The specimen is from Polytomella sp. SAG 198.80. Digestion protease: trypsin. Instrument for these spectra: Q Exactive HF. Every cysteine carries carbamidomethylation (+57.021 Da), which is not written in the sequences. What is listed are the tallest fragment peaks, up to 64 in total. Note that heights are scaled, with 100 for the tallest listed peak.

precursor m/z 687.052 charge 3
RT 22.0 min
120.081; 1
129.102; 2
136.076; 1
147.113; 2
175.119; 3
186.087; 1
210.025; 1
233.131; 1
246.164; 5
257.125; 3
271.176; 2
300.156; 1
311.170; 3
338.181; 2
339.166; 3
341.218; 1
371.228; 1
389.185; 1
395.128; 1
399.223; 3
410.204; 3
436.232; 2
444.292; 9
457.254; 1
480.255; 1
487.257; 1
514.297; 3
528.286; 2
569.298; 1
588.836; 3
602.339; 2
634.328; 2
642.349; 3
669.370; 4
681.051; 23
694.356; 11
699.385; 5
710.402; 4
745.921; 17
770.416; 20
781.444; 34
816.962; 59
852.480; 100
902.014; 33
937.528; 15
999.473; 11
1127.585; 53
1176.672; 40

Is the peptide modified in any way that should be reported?
No reportable modification.

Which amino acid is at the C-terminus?
That is arginine (R).

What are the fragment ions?
175.119  y1
770.416  y8
1176.672  y12
710.402  y14 2+
745.921  y15 2+
781.444  y16 2+
816.962  y17 2+
852.480  y18 2+
902.014  y19 2+
937.528  y20 2+
186.087  b2
257.125  b3
569.298  b7
338.181  b4-H2O
339.166  b4-NH3
410.204  b5-NH3
480.255  b6-H2O
681.051  prec-H2O 3+
300.156  internal VAE

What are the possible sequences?
1. QGAVAAAASRPPVIPAGVAEAR - 99%

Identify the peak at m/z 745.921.
Ion: y15 2+. m/z: 745.921. Corresponds to the last 15 residues (ASRPPVIPAGVAEAR), charge 2+.